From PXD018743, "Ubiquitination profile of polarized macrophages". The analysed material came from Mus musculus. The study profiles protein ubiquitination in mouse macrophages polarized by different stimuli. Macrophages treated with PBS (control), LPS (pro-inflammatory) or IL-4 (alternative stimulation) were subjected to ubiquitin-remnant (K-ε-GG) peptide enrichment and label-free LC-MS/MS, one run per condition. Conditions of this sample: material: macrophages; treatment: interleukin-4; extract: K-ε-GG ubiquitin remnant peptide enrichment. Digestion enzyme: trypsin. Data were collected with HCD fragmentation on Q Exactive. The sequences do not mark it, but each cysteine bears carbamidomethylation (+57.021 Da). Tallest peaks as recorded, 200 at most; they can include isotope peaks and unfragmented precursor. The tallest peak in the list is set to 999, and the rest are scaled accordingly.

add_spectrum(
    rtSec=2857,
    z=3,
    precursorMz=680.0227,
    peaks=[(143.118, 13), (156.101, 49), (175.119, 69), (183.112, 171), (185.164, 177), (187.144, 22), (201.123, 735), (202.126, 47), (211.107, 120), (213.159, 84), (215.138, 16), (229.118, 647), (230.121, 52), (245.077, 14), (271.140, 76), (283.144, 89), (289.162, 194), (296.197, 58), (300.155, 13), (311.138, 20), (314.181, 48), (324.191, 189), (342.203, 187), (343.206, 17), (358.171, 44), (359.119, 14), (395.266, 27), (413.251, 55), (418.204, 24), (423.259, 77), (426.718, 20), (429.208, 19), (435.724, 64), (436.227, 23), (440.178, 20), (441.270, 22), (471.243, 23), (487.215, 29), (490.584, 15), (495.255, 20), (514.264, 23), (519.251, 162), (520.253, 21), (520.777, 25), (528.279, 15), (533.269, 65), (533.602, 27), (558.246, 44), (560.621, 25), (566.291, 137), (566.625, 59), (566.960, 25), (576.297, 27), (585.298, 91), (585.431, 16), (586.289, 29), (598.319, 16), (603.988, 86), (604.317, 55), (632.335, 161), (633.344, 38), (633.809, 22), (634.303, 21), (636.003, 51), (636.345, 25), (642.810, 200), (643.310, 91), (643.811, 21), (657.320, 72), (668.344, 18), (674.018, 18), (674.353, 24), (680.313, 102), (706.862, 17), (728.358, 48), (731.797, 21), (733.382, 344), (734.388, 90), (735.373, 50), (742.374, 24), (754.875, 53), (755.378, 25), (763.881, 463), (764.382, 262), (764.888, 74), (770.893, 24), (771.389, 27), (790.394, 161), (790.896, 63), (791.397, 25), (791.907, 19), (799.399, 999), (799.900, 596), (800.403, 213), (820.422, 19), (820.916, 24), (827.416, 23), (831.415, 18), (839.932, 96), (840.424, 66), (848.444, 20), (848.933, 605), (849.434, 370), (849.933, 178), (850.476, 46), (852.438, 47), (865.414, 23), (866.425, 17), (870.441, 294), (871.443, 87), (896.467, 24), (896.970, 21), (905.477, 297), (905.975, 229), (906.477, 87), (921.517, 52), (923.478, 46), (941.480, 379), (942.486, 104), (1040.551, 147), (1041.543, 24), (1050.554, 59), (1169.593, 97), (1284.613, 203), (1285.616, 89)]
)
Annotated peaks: 175.12 y1 +R, 289.16 y2 +N, 418.20 y3 +E, 519.25 y4 +T, 632.34 y5 +L, 733.38 y6 +T, 870.44 y7 +H, 435.72 y7(2+), 941.48 y8 +A, 471.24 y8(2+), 1040.55 y9 +V, 520.78 y9(2+), 1169.59 y10 +E, 585.30 y10(2+), 1284.61 y11 +D, 642.81 y11(2+), 763.88 y12(2+) +K[+114.0429], 799.40 y13(2+) +A, 848.93 y14(2+) +V, 566.29 y14(3+), 905.48 y15(2+) +I, 603.99 y15(3+), 229.12 b2 +EV, 342.20 b3 +I, 441.27 b4 +V, 426.72 y7-H2O(2+), 633.81 y11-H2O(2+), 634.30 y11-NH3(2+), 754.88 y12-H2O(2+), 790.39 y13-H2O(2+), 839.93 y14-H2O(2+), 840.42 y14-NH3(2+), 896.47 y15-H2O(2+), 211.11 b2-H2O, 324.19 b3-H2O, 423.26 b4-H2O, 852.44 b7-NH3, 576.30 b10-NH3(2+), 201.12 a2, 674.02 p-H2O(3+), 185.16 internal-VI-CO, 187.14 internal-TL-CO, 213.16 internal-VI, 215.14 internal-TL, 245.08 internal-DE, 300.16 internal-EVA, 314.18 internal-AK[+114.0429], 358.17 internal-K[+114.0429]D, 413.25 internal-VAK[+114.0429], 429.21 internal-AK[+114.0429]D, 487.22 internal-K[+114.0429]DE, 528.28 internal-VAK[+114.0429]D, 202.13 a2 isotope, 230.12 b2 isotope, 343.21 b3 isotope, 436.23 y7(2+) isotope, 520.25 y4 isotope, 566.63 y14(3+) isotope, 566.96 y14(3+) 2nd isotope, 633.34 y5 isotope, 643.31 y11(2+) isotope, 643.81 y11(2+) 2nd isotope, 674.35 p-H2O(3+) isotope, 734.39 y6 isotope, 755.38 y12-H2O(2+) isotope, 764.38 y12(2+) isotope, 764.89 y12(2+) 2nd isotope, 790.90 y13-H2O(2+) isotope, 791.40 y13-H2O(2+) 2nd isotope, 799.90 y13(2+) isotope, 800.40 y13(2+) 2nd isotope, 849.43 y14(2+) isotope, 849.93 y14(2+) 2nd isotope, 871.44 y7 isotope, 896.97 y15-H2O(2+) isotope, 905.98 y15(2+) isotope, 906.48 y15(2+) 2nd isotope, 942.49 y8 isotope, 1285.62 y11 isotope
Proposed sequence: EVIVAK[+114.0429]DEVAHTLTENR
Estimated confidence: firm
Cleavages seen: 15 of 16 | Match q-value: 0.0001 | Protein's organism: Mus musculus | Precursor neutral mass: 2037.046 Da | Residues the ladder does not order: E1-V2